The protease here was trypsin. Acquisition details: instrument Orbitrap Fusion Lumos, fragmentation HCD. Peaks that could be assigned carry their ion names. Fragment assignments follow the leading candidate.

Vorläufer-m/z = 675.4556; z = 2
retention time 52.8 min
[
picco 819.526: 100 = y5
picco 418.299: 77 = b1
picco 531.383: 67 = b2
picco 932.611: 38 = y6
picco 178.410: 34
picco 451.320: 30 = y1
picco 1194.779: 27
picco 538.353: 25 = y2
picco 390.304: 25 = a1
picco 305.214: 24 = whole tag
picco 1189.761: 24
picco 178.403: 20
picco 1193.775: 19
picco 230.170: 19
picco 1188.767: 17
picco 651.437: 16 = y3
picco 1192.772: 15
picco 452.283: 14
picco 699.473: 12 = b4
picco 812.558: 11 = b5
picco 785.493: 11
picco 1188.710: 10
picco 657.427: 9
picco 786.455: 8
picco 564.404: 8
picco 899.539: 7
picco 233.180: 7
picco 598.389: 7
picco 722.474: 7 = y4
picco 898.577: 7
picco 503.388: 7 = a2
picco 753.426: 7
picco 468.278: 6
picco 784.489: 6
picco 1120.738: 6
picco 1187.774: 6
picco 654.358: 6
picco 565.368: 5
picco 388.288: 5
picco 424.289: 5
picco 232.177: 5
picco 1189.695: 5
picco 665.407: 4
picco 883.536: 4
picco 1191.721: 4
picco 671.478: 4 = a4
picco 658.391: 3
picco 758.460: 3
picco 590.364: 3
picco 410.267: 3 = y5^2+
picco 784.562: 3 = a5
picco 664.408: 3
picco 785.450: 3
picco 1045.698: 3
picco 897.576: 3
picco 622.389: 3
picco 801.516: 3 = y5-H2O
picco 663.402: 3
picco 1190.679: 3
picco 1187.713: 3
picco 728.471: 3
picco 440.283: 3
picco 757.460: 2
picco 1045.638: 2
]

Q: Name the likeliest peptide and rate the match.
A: [TMTpro]-ILPALSK[TMTpro], very strong, 99%